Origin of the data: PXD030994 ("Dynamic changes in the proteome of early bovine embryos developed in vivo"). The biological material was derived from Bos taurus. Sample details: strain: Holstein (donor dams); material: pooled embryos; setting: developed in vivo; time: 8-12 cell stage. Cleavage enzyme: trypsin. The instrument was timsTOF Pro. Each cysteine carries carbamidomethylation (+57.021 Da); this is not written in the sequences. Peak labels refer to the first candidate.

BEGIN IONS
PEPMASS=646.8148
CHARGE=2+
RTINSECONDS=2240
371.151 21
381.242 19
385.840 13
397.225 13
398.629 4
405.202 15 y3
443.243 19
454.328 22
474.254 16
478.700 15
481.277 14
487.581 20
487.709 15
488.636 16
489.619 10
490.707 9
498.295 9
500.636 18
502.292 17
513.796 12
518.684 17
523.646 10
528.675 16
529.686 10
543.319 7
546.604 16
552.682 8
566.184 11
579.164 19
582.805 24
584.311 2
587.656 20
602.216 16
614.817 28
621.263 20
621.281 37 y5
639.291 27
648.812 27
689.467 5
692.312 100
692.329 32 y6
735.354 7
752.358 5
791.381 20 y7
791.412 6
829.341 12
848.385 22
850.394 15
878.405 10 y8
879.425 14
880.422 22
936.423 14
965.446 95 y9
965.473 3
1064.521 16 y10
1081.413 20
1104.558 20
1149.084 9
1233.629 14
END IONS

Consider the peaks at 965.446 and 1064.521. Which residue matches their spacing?
The difference is 99.075, which corresponds to valine (V), residue mass 99.068.

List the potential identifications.
LDVSSVATDTER
ID confidence: high

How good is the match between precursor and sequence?
Since the calculated m/z is 646.8201, the error works out to -8.1 ppm.